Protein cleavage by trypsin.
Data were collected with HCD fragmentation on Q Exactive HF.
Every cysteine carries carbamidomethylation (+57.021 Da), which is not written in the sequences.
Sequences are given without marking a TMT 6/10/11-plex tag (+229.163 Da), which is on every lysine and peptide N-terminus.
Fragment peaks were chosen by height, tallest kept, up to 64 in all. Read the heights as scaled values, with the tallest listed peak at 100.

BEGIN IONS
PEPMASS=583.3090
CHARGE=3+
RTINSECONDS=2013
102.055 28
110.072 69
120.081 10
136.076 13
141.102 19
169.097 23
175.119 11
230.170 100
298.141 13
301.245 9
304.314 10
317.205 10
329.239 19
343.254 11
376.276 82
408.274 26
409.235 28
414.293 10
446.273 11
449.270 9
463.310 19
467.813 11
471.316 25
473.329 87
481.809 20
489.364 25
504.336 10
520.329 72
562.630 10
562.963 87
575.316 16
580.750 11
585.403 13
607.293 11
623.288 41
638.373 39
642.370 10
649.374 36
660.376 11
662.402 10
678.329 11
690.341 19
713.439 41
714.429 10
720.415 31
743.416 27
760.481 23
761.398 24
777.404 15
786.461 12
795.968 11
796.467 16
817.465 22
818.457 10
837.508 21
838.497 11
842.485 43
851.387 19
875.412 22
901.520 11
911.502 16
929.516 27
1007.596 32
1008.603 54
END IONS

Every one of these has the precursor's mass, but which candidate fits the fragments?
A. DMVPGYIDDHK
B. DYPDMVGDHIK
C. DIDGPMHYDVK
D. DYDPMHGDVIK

D: DYDPMHGDVIK.

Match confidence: 99%
Assignments: [(376.276, "y1"), (489.364, "y2"), (760.481, "y5"), (449.270, "y6^2+"), (623.288, "b3"), (851.387, "b5"), (580.750, "b8^2+"), (317.205, "a1"), (110.072, "imm(H)"), (136.076, "imm(Y)"), (230.170, "whole tag")]